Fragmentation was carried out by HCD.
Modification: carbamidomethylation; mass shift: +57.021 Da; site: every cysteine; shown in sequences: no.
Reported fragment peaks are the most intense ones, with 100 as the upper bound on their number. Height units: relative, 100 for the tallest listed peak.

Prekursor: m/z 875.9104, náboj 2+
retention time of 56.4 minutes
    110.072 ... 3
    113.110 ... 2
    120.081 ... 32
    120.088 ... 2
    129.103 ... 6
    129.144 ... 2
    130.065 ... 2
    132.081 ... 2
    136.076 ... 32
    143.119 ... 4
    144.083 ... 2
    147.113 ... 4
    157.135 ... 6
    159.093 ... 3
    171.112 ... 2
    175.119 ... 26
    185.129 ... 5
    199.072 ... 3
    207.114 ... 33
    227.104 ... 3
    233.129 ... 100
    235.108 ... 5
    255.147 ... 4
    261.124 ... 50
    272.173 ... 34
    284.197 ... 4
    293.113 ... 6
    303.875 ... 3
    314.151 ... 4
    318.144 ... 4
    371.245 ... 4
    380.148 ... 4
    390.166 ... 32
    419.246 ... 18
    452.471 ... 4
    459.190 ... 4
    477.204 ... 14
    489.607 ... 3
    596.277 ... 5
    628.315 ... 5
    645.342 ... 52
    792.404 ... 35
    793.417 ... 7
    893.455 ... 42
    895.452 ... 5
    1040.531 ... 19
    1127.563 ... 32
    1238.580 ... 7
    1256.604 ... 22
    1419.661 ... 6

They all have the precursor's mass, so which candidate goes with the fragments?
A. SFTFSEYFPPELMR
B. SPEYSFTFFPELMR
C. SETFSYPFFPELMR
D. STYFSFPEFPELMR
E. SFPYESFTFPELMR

SFPYESFTFPELMR, option E. Match counts for b and y ions: 4 for A, 6 for B, 4 for C, 4 for D and 10 for E.

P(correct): 99%
Fragment ions:
| m/z | ion |
|---|---|
| 120.081 | Imm-F |
| 136.076 | Imm-Y |
| 175.119 | y1 |
| 207.114 | a2 |
| 227.104 | int PE |
| 233.129 | int PY-CO |
| 235.108 | b2 |
| 261.124 | int PY |
| 293.113 | int YE |
| 314.151 | b3-H2O |
| 380.148 | int YES |
| 390.166 | int PYE |
| 419.246 | y3 |
| 628.315 | y5-NH3 |
| 645.342 | y5 |
| 792.404 | y6 |
| 893.455 | y7 |
| 1040.531 | y8 |
| 1127.563 | y9 |
| 1238.580 | y10-H2O |
| 1256.604 | y10 |
| 1419.661 | y11 |